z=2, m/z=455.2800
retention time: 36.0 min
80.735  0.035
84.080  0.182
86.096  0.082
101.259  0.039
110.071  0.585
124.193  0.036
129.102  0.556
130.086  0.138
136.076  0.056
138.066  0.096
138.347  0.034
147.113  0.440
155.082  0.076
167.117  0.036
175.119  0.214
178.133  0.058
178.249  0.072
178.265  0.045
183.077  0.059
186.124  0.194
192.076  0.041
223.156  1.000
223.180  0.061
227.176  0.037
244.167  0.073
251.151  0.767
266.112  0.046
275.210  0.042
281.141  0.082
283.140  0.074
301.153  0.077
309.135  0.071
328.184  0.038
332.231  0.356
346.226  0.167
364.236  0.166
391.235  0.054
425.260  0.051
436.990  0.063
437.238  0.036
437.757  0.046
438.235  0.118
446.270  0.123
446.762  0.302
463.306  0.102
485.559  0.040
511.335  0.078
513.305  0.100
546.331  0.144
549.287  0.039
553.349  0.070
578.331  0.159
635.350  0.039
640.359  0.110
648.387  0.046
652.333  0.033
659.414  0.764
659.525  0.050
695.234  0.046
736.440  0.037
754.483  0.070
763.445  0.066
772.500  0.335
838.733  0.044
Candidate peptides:
1. HIIVDGKK (99%)
Elemental formula: C41H72N12O11
Monoisotopic mass: 908.5444 Da
Error: +1.2 ppm
Share of listed intensity explained: 74%
Backbone bonds with an ion: 7 of 7
Precursor neutral mass: 908.545 Da
Order not shown by the fragments: none
Fragment annotation: K-NH3 immonium = 84.080; L/I immonium = 86.096; H immonium = 110.071; y1-H2O = 129.102; y1-NH3 = 130.086; y1 = 147.113; internal-GK = 186.124; a2 = 223.156; internal-II = 227.176; b2 = 251.151; y2 = 275.210; internal-DGK = 301.153; y3 = 332.231; b3-H2O = 346.226; b3 = 364.236; prec-H2O++ = 446.270; prec-NH3++ = 446.762; b4 = 463.306; y5 = 546.331; b5 = 578.331; b6 = 635.350; y6 = 659.414; y7-H2O = 754.483; b7 = 763.445; y7 = 772.500

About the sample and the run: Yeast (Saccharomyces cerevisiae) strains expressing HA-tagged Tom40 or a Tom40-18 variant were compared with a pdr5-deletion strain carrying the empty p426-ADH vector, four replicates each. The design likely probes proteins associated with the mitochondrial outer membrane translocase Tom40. Recorded for this sample: organism: Saccharomyces cerevisiae. Digestion: trypsin. Fragmentation type: HCD.